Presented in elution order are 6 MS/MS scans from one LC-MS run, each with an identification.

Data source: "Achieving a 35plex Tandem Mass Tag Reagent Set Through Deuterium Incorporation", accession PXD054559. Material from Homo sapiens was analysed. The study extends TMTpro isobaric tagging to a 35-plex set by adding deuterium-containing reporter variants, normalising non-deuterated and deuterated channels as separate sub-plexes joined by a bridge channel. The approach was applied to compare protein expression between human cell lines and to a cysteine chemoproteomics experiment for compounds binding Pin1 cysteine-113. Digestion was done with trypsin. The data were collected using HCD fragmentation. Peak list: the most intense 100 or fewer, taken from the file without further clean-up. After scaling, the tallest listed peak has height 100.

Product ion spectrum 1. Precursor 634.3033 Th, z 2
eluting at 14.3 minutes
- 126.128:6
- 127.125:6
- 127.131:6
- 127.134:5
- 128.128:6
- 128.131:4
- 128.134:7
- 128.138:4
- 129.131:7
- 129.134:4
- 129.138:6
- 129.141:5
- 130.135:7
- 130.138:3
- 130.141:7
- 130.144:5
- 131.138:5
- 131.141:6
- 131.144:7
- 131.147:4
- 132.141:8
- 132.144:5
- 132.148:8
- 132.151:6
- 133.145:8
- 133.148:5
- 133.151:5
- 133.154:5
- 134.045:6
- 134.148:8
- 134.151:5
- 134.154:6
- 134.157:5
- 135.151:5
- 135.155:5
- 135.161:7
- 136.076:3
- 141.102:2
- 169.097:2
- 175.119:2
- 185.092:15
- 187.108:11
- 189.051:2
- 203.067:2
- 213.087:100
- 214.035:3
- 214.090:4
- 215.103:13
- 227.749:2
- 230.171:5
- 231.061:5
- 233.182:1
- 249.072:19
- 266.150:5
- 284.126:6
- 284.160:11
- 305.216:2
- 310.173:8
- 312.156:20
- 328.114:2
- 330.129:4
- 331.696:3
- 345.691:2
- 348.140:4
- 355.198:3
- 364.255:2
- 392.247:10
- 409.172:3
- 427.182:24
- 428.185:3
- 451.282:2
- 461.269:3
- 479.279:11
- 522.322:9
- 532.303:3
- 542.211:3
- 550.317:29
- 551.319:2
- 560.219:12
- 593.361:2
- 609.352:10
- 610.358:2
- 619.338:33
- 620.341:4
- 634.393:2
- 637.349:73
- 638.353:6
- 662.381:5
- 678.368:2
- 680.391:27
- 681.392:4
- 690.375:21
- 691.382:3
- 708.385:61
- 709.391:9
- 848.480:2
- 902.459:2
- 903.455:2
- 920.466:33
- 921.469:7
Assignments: 249.072 (y2 +DD); 348.140 (y3 +V); 560.219 (y5 +PD); 392.247 (b1 +(tmtpro)-S); 479.279 (b2 +S); 550.317 (b3 +A); 637.349 (b4 +S); 708.385 (b5 +A); 920.466 (b7 +PD); 231.061 (y2-H2O); 330.129 (y3-H2O); 542.211 (y5-H2O); 461.269 (b2-H2O); 532.303 (b3-H2O); 619.338 (b4-H2O); 690.375 (b5-H2O); 902.459 (b7-H2O); 364.255 (a1); 451.282 (a2); 522.322 (a3); 609.352 (a4); 680.391 (a5); 141.102 (int AP-CO); 169.097 (int AP); 185.092 (int PD-CO); 187.108 (int DV-CO); 213.087 (int PD); 215.103 (int DV); 284.126 (int APD); 312.156 (int PDV); 427.182 (int PDVD); 305.216 (cleaved tag); 126.128 (reporter); 127.125 (reporter); 127.131 (reporter); 127.134 (reporter); 128.128 (reporter); 128.131 (reporter); 128.134 (reporter); 128.138 (reporter); 129.131 (reporter); 129.134 (reporter); 129.138 (reporter); 129.141 (reporter); 130.135 (reporter); 130.138 (reporter); 130.141 (reporter); 130.144 (reporter); 131.138 (reporter); 131.141 (reporter); 131.144 (reporter); 131.147 (reporter); 132.141 (reporter); 132.144 (reporter); 132.148 (reporter); 132.151 (reporter); 133.145 (reporter); 133.148 (reporter); 133.151 (reporter); 133.154 (reporter); 134.148 (reporter); 134.151 (reporter); 134.154 (reporter); 134.157 (reporter); 135.151 (reporter); 135.155 (reporter); 135.161 (reporter); 214.090 (int PD iso1); 428.185 (int PDVD iso1); 551.319 (b3 iso1); 610.358 (a4 iso1); 620.341 (b4-H2O iso1); 638.353 (b4 iso1); 681.392 (a5 iso1); 691.382 (b5-H2O iso1); 709.391 (b5 iso1); 903.455 (b7-H2O iso1); 921.469 (b7 iso1)
Best candidate: (tmtpro)-SSASAPDVDD, 0.99

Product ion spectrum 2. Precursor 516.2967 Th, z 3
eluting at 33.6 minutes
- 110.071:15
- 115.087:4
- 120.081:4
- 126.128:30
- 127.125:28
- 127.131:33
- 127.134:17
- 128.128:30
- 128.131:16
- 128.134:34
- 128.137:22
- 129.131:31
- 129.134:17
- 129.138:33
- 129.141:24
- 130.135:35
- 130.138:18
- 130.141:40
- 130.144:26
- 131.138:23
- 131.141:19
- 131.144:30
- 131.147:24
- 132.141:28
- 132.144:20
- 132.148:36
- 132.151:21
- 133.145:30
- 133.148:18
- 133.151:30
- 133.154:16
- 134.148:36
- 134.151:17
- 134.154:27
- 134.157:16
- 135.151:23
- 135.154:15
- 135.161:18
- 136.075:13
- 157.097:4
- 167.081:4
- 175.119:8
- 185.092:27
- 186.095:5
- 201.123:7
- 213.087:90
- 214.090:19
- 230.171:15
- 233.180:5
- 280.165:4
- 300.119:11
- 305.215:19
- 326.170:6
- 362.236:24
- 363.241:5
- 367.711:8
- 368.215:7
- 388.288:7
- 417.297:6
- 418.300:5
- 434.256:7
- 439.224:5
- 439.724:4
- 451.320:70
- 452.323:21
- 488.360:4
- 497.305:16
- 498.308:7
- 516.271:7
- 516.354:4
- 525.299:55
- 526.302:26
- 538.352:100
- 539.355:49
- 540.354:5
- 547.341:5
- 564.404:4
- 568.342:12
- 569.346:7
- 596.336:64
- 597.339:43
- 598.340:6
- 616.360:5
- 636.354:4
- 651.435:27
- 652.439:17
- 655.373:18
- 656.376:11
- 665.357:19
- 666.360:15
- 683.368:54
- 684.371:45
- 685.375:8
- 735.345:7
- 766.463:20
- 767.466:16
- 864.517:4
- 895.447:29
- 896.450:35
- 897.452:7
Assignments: 451.320 (y1 +K(tmtpro)); 538.352 (y2 +S); 651.435 (y3 +L); 766.463 (y4 +D); 362.236 (b1 +(tmtpro)-G); 525.299 (b2 +Y); 596.336 (b3 +A); 683.368 (b4 +S); 895.447 (b6 +PD); 665.357 (b4-H2O); 497.305 (a2); 568.342 (a3); 655.373 (a4); 157.097 (int SP-CO); 167.081 (int SP-H2O); 185.092 (int SP); 201.123 (int LS); 213.087 (int PD); 300.119 (int SPD); 326.170 (int PDL); 136.075 (imm. Y); 305.215 (cleaved tag); 126.128 (reporter); 127.125 (reporter); 127.131 (reporter); 127.134 (reporter); 128.128 (reporter); 128.131 (reporter); 128.134 (reporter); 128.137 (reporter); 129.131 (reporter); 129.134 (reporter); 129.138 (reporter); 129.141 (reporter); 130.135 (reporter); 130.138 (reporter); 130.141 (reporter); 130.144 (reporter); 131.138 (reporter); 131.141 (reporter); 131.144 (reporter); 131.147 (reporter); 132.141 (reporter); 132.144 (reporter); 132.148 (reporter); 132.151 (reporter); 133.145 (reporter); 133.148 (reporter); 133.151 (reporter); 133.154 (reporter); 134.148 (reporter); 134.151 (reporter); 134.154 (reporter); 134.157 (reporter); 135.151 (reporter); 135.154 (reporter); 135.161 (reporter); 186.095 (int SP iso1); 214.090 (int PD iso1); 363.241 (b1 iso1); 452.323 (y1 iso1); 498.308 (a2 iso1); 526.302 (b2 iso1); 539.355 (y2 iso1); 540.354 (y2 iso2); 569.346 (a3 iso1); 597.339 (b3 iso1); 598.340 (b3 iso2); 652.439 (y3 iso1); 656.376 (a4 iso1); 666.360 (b4-H2O iso1); 684.371 (b4 iso1); 685.375 (b4 iso2); 767.466 (y4 iso1); 896.450 (b6 iso1); 897.452 (b6 iso2)
Best candidate: (tmtpro)-GYASPDLSK(tmtpro) isolated at M+1, 0.99

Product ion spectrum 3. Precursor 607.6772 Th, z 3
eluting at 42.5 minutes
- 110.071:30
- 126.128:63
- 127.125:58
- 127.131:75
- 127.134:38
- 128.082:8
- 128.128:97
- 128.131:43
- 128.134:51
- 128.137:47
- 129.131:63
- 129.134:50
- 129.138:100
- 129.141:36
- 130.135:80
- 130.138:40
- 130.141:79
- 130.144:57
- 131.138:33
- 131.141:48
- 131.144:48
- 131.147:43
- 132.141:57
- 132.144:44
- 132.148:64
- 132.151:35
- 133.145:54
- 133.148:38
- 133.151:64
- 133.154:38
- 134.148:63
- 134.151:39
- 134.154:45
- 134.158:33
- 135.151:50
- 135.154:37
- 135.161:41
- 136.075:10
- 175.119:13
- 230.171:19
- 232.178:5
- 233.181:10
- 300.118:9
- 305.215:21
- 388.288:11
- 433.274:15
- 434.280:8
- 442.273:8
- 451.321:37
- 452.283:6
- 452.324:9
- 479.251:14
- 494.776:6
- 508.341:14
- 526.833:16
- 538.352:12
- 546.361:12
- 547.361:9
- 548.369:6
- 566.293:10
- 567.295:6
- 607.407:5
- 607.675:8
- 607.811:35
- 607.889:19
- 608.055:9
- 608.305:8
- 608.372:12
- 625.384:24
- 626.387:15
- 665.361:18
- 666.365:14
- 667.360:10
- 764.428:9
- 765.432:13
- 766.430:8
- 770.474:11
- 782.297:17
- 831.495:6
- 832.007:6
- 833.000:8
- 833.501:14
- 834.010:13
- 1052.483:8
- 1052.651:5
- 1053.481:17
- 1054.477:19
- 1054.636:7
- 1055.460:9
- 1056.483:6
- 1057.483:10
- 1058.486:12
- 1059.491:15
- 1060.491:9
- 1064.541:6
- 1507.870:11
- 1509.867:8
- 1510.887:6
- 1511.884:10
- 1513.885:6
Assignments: 451.321 (y1 +K(tmtpro)); 538.352 (y2 +S); 625.384 (y3 +S); 566.293 (b2 +(tmtpro)-C(cam)T); 665.361 (b3 +V); 764.428 (b4 +V); 305.215 (cleaved tag); 126.128 (reporter); 127.125 (reporter); 127.131 (reporter); 127.134 (reporter); 128.128 (reporter); 128.131 (reporter); 128.134 (reporter); 128.137 (reporter); 129.131 (reporter); 129.134 (reporter); 129.138 (reporter); 129.141 (reporter); 130.135 (reporter); 130.138 (reporter); 130.141 (reporter); 130.144 (reporter); 131.138 (reporter); 131.141 (reporter); 131.144 (reporter); 131.147 (reporter); 132.141 (reporter); 132.144 (reporter); 132.148 (reporter); 132.151 (reporter); 133.145 (reporter); 133.148 (reporter); 133.151 (reporter); 133.154 (reporter); 134.148 (reporter); 134.151 (reporter); 134.154 (reporter); 134.158 (reporter); 135.151 (reporter); 135.154 (reporter); 135.161 (reporter); 452.324 (y1 iso1); 567.295 (b2 iso1); 626.387 (y3 iso1); 666.365 (b3 iso1); 765.432 (b4 iso1); 766.430 (b4 iso2)
Best candidate: (tmtpro)-C(cam)TVVSETISSK(tmtpro) isolated at M+2, 0.99

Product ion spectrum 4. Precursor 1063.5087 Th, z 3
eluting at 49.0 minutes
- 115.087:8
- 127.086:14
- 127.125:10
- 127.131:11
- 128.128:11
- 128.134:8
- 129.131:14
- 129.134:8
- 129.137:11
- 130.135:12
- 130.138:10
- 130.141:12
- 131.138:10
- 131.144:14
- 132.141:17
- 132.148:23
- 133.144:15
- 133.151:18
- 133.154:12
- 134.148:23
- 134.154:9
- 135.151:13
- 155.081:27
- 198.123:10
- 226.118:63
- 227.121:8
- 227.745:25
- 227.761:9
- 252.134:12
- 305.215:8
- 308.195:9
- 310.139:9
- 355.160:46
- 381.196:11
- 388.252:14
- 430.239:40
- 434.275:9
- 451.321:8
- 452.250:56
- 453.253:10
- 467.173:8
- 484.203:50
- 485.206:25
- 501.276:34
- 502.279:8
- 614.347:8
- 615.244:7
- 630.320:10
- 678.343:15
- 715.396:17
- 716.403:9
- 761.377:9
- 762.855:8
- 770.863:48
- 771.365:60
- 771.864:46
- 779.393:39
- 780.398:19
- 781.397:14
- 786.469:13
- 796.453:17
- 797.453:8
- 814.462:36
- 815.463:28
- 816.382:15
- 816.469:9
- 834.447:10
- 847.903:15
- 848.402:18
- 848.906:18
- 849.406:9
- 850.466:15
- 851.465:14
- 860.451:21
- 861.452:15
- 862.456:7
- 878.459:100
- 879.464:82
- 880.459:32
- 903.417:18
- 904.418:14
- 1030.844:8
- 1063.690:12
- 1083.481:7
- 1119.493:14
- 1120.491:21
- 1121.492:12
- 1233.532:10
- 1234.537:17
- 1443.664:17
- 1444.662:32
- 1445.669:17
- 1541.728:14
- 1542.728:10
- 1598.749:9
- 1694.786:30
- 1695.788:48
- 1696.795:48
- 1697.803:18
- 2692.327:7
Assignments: 430.239 (y4); 501.276 (y5 +A); 630.320 (y6 +E); 816.382 (y8 +GE); 903.417 (y9 +S); 1119.493 (y11 +SE); 1233.532 (y12 +N); 1443.664 (y14 +PL); 770.863 (y15^2 +P); 1694.786 (y17 +PG); 847.903 (y17^2); 452.250 (b1 +(tmtpro)-M(ox)); 678.343 (b3 +PE); 779.393 (b4 +T); 878.459 (b5 +V); 614.347 (b3-CH4SO); 715.396 (b4-CH4SO); 761.377 (b4-H2O); 814.462 (b5-CH4SO); 860.451 (b5-H2O); 850.466 (a5); 252.134 (int PGP); 308.195 (int PPL); 355.160 (int PQE); 484.203 (int PQEE); 615.244 (int PQEEM); 305.215 (cleaved tag); 127.125 (reporter); 127.131 (reporter); 128.128 (reporter); 128.134 (reporter); 129.131 (reporter); 129.134 (reporter); 129.137 (reporter); 130.135 (reporter); 130.138 (reporter); 130.141 (reporter); 131.138 (reporter); 131.144 (reporter); 132.141 (reporter); 132.148 (reporter); 133.144 (reporter); 133.151 (reporter); 133.154 (reporter); 134.148 (reporter); 134.154 (reporter); 135.151 (reporter); 453.253 (b1 iso1); 485.206 (int PQEE iso1); 502.279 (y5 iso1); 716.403 (b4-CH4SO iso1); 771.365 (y15^2 iso1); 771.864 (y15^2 iso2); 780.398 (b4 iso1); 781.397 (b4 iso2); 815.463 (b5-CH4SO iso1); 816.469 (b5-CH4SO iso2); 848.402 (y17^2 iso1); 848.906 (y17^2 iso2); 849.406 (y17^2 iso3); 851.465 (a5 iso1); 861.452 (b5-H2O iso1); 862.456 (b5-H2O iso2); 879.464 (b5 iso1); 904.418 (y9 iso1); 1120.491 (y11 iso1); 1121.492 (y11 iso2); 1234.537 (y12 iso1); 1444.662 (y14 iso1); 1445.669 (y14 iso2); 1695.788 (y17 iso1); 1696.795 (y17 iso2); 1697.803 (y17 iso3)
Best candidate: (tmtpro)-M(ox)PETVPQEEMPGPPLNSESGEEAPTGR isolated at M+2, 0.95

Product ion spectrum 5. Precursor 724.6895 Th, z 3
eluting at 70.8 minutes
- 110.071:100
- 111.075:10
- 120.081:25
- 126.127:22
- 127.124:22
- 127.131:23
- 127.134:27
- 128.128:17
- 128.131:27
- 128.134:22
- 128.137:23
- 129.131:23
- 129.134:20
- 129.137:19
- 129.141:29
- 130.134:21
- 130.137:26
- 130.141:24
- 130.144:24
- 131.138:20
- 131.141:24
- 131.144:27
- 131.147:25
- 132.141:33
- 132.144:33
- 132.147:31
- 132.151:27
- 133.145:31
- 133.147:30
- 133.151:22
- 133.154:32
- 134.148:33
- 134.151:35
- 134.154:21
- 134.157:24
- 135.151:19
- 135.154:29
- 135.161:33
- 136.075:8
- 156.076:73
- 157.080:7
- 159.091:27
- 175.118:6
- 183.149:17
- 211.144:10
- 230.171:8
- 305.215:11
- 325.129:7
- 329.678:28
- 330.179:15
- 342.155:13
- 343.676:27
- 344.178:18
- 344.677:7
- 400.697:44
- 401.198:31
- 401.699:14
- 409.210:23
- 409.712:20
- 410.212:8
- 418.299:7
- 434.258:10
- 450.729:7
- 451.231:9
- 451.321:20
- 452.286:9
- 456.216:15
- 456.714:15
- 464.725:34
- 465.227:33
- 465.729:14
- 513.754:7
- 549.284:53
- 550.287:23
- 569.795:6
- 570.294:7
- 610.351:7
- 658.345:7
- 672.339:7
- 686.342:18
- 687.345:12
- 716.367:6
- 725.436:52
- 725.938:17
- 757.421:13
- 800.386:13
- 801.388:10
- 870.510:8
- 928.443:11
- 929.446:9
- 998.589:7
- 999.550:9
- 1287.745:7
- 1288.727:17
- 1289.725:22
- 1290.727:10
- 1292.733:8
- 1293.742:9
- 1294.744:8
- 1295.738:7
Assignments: 156.076 (y1 +H); 342.155 (y2 +W); 434.258 (b1 +(tmtpro)-E); 549.284 (b2 +D); 686.342 (b3 +H); 343.676 (b3^2); 800.386 (b4 +N); 400.697 (b4^2); 928.443 (b5 +Q); 464.725 (b5^2); 569.795 (b7^2 +PL); 456.216 (b5-NH3^2); 658.345 (a3); 183.149 (int PL-CO); 211.144 (int PL); 110.071 (imm. H); 120.081 (imm. F); 159.091 (imm. W); 305.215 (cleaved tag); 126.127 (reporter); 127.124 (reporter); 127.131 (reporter); 127.134 (reporter); 128.128 (reporter); 128.131 (reporter); 128.134 (reporter); 128.137 (reporter); 129.131 (reporter); 129.134 (reporter); 129.137 (reporter); 129.141 (reporter); 130.134 (reporter); 130.137 (reporter); 130.141 (reporter); 130.144 (reporter); 131.138 (reporter); 131.141 (reporter); 131.144 (reporter); 131.147 (reporter); 132.141 (reporter); 132.144 (reporter); 132.147 (reporter); 132.151 (reporter); 133.145 (reporter); 133.147 (reporter); 133.151 (reporter); 133.154 (reporter); 134.148 (reporter); 134.151 (reporter); 134.154 (reporter); 134.157 (reporter); 135.151 (reporter); 135.154 (reporter); 135.161 (reporter); 111.075 (imm. H iso1); 157.080 (y1 iso1); 344.178 (b3^2 iso1); 344.677 (b3^2 iso2); 401.198 (b4^2 iso1); 401.699 (b4^2 iso2); 456.714 (b5-NH3^2 iso1); 465.227 (b5^2 iso1); 465.729 (b5^2 iso2); 550.287 (b2 iso1); 570.294 (b7^2 iso1); 687.345 (b3 iso1); 801.388 (b4 iso1); 929.446 (b5 iso1)
Best candidate: (tmtpro)-EDHNQPLFGVQFNWH, 0.99

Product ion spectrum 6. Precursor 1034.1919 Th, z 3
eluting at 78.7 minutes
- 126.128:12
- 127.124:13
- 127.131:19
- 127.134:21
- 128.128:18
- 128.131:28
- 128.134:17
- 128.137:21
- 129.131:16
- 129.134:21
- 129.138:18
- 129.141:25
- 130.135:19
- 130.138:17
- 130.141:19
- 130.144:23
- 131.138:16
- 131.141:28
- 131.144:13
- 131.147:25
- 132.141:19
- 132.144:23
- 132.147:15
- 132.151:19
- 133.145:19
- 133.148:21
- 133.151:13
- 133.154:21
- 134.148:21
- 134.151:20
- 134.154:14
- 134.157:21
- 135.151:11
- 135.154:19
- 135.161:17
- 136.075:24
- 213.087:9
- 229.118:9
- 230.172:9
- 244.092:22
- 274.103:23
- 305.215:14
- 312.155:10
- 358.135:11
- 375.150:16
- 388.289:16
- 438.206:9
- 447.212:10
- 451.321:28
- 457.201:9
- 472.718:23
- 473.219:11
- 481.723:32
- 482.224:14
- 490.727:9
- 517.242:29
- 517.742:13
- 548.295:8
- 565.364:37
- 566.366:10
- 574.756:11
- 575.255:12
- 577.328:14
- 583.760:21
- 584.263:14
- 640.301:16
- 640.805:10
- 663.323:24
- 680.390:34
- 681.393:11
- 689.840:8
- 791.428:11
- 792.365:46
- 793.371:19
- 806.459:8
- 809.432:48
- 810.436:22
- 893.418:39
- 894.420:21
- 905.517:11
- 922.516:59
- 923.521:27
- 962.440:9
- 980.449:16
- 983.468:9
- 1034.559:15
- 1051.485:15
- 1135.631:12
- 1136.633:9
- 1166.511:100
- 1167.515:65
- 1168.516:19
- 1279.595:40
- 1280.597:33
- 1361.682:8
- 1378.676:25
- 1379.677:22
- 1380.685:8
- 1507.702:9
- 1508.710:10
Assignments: 451.321 (y1 +K(tmtpro)); 565.364 (y2 +N); 680.390 (y3 +D); 809.432 (y4 +E); 922.516 (y5 +I); 1135.631 (y7 +NV); 548.295 (b2 +(tmtpro)-NE); 663.323 (b3 +D); 792.365 (b4 +E); 893.418 (b5 +T); 980.449 (b6 +S); 1051.485 (b7 +A); 1166.511 (b8 +D); 1279.595 (b9 +L); 1378.676 (b10 +V); 1507.702 (b11 +E); 791.428 (y4-H2O); 1361.682 (y9-NH3); 962.440 (b6-H2O); 229.118 (int DL); 244.092 (int NE); 274.103 (int SAD); 358.135 (int NEN); 375.150 (int TSAD); 457.201 (int NENV); 305.215 (cleaved tag); 126.128 (reporter); 127.124 (reporter); 127.131 (reporter); 127.134 (reporter); 128.128 (reporter); 128.131 (reporter); 128.134 (reporter); 128.137 (reporter); 129.131 (reporter); 129.134 (reporter); 129.138 (reporter); 129.141 (reporter); 130.135 (reporter); 130.138 (reporter); 130.141 (reporter); 130.144 (reporter); 131.138 (reporter); 131.141 (reporter); 131.144 (reporter); 131.147 (reporter); 132.141 (reporter); 132.144 (reporter); 132.147 (reporter); 132.151 (reporter); 133.145 (reporter); 133.148 (reporter); 133.151 (reporter); 133.154 (reporter); 134.148 (reporter); 134.151 (reporter); 134.154 (reporter); 134.157 (reporter); 135.151 (reporter); 135.154 (reporter); 135.161 (reporter); 566.366 (y2 iso1); 681.393 (y3 iso1); 793.371 (b4 iso1); 810.436 (y4 iso1); 894.420 (b5 iso1); 923.521 (y5 iso1); 1136.633 (y7 iso1); 1167.515 (b8 iso1); 1168.516 (b8 iso2); 1280.597 (b9 iso1); 1379.677 (b10 iso1); 1380.685 (b10 iso2); 1508.710 (b11 iso1)
Best candidate: (tmtpro)-NEDETSADLVETINENVIEDNK(tmtpro) isolated at M+1, 0.99